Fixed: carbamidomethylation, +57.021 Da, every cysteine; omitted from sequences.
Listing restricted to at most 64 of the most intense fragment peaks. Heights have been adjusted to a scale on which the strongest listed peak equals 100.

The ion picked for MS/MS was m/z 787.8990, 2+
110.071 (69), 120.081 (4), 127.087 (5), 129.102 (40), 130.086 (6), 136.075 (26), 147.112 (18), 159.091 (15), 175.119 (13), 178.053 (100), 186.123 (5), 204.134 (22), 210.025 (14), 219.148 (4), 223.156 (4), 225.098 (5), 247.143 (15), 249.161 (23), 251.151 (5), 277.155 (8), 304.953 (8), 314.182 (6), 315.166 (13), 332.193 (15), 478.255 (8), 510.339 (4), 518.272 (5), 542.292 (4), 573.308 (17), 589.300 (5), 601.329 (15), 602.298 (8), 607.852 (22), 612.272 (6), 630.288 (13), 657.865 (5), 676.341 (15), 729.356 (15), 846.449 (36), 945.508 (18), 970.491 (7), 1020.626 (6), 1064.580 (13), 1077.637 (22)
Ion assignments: [(147.112, "y1"), (204.134, "y2"), (332.193, "y3"), (518.272, "y4"), (676.341, "y6"), (846.449, "y8"), (945.508, "y9"), (277.155, "b2"), (630.288, "b5"), (729.356, "b6"), (970.491, "b9"), (129.102, "y1-H2O"), (130.086, "y1-NH3"), (186.123, "y2-H2O"), (314.182, "y3-H2O"), (315.166, "y3-NH3"), (612.272, "b5-H2O"), (249.161, "a2"), (225.098, "SH internal"), (110.071, "immonium H"), (136.075, "immonium Y"), (159.091, "immonium W")]
Sequence: IYESHVGIASWQGK - 0.99
Mods: none
Molecular formula: C72H107N19O21
Intensity explained: 56%
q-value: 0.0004

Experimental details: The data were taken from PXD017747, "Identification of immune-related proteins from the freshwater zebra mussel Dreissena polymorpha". Species of origin: Dreissena polymorpha. Digest: trypsin. Which instrument? Q Exactive HF.